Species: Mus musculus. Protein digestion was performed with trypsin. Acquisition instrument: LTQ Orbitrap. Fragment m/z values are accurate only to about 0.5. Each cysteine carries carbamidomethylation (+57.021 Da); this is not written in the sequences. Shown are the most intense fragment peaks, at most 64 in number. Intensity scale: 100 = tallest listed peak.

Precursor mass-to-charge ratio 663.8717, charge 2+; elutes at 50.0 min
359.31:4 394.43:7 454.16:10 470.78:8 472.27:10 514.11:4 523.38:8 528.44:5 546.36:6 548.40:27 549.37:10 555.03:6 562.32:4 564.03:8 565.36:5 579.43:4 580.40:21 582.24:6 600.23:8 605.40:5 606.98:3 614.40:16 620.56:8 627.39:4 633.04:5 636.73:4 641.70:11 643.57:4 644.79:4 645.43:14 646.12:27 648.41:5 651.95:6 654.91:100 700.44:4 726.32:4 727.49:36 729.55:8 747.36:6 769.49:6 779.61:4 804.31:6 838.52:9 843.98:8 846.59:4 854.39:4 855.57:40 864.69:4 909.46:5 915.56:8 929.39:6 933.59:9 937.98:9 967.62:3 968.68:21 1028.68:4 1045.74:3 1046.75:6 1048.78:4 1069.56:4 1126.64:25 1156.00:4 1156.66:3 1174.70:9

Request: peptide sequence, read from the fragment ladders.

Precursor record: m/z 663.8717 | charge 2+ | neutral mass 1325.729 Da.

Beginning at water plus a proton (19.018), read the y ions from the C-terminus:
y ion 394.43: +375.41 = unidentified residues
y ion 523.38: +128.95 = E
y ion 580.40: +57.02 = G
y ion 727.49: +147.09 = F
y ion 855.57: +128.08 = K/Q
y ion 968.68: +113.11 = L/I
y ion 1126.64: +157.96 = a gap that could be A + S, or G + T
Gap from the last y ion to MH+: 200.10 = a gap that could be A + E, or L/I + S, or T + V

The b series goes from the N-terminus, and its starting value is a proton (1.007):
b ion 359.31: +358.30 = unidentified residues
b ion 472.27: +112.96 = L/I
b ion 933.59: +461.32 = unidentified residues
b ion 1046.75: +113.16 = L/I
b ion 1174.70: +127.95 = K/Q
Subtract the last b ion from the whole peptide (MH+, less water): 134.03 = unidentified residues

So far the sequence reads {200.10}{157.96}L(K/Q)FGEL(K/Q){134.03}, with masses in place of the unread parts. Mass does not tell L from I, so L stands for either.

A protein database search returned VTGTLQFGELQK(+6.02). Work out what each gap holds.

200.10 Da is VT, whose residues add up to 200.116.
157.96 Da is GT, whose residues add up to 158.069.
134.03 Da is K(+6.02), whose residues add up to 134.115.
The peptide's calculated mass is 1325.729 Da.

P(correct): 0.99
Ions assigned:
  359.31 b4
  394.43 y3
  472.27 b5
  523.38 y4
  562.32 y5-H2O
  580.40 y5
  614.40 y11(2+)
  654.91 precursor-H2O(2+)
  727.49 y6
  729.55 b7-H2O
  838.52 y7-NH3
  855.57 y7
  915.56 b9-H2O
  933.59 b9
  968.68 y8
  1028.68 b10-H2O
  1046.75 b10
  1126.64 y10
  1156.66 b11-H2O
  1174.70 b11